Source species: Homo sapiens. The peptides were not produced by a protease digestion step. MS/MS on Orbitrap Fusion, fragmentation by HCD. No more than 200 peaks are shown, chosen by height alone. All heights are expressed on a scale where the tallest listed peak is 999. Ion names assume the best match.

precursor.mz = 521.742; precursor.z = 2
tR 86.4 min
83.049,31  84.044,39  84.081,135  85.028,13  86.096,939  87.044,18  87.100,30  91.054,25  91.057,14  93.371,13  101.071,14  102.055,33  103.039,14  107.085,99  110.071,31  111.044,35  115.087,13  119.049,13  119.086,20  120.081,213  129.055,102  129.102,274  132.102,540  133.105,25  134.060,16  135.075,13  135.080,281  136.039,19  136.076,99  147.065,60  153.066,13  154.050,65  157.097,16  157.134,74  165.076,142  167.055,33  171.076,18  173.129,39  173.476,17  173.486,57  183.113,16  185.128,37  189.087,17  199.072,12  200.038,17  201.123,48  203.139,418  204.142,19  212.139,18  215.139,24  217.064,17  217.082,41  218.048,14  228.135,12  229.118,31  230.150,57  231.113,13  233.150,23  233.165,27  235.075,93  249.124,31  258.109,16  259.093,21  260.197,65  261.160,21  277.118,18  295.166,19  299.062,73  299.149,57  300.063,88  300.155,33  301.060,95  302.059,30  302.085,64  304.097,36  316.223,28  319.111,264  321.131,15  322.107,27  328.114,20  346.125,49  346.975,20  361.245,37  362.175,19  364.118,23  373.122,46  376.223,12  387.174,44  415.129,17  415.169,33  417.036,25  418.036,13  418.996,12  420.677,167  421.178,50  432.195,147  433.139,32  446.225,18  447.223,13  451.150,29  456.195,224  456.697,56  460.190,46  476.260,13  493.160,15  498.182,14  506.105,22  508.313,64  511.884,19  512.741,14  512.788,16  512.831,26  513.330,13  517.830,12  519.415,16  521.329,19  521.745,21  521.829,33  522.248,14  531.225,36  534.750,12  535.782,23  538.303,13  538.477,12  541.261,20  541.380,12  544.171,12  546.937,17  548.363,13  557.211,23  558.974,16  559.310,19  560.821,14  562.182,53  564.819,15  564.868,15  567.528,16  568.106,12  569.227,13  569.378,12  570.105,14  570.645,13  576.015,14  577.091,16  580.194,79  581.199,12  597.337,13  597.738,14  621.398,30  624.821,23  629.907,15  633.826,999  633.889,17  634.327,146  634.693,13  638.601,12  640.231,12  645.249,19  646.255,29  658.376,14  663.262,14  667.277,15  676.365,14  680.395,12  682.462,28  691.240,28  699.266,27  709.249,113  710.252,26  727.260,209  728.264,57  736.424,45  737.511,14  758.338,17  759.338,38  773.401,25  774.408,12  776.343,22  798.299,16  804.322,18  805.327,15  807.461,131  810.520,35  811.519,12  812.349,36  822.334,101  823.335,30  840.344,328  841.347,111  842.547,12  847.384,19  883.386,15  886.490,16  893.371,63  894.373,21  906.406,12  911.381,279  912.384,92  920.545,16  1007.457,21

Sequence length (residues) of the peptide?
A total of 9 residues.

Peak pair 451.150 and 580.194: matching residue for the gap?
A residue mass of 129.043, that of glutamate (E), matches the observed gap of 129.044.

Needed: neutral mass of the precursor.
From (m/z − 1.00728) × 2 we get 1041.469 Da.

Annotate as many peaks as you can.
mz,ion
132.102,y1
203.139,y2
316.223,y3
235.075,b2
322.107,b3
451.150,b4
580.194,b5
727.260,b6
840.344,b7
911.381,b8
185.128,y2-H2O
171.076,b2-CH4SO
217.064,b2-H2O
258.109,b3-CH4SO
304.097,b3-H2O
433.139,b4-H2O
562.182,b5-H2O
663.262,b6-CH4SO
709.249,b6-H2O
776.343,b7-CH4SO
822.334,b7-H2O
847.384,b8-CH4SO
893.371,b8-H2O
699.266,a6
812.349,a7
883.386,a8
512.741,p-H2O 2+
521.745,p 2+
328.114,internal-SEE-H2O
346.125,internal-SEE
364.118,internal-M(ox)SE
493.160,internal-M(ox)SEE
84.044,Imm-E-H2O
86.096,Imm-L/I
102.055,Imm-E
120.081,Imm-F
87.100,Imm-L/I M+1
133.105,y1 M+1
204.142,y2 M+1
522.248,p 2+ M+1
581.199,b5 M+1
710.252,b6-H2O M+1
728.264,b6 M+1
823.335,b7-H2O M+1
841.347,b7 M+1
894.373,b8-H2O M+1
912.384,b8 M+1

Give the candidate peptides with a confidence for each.
SM(ox)SEEFLAL, probability 99%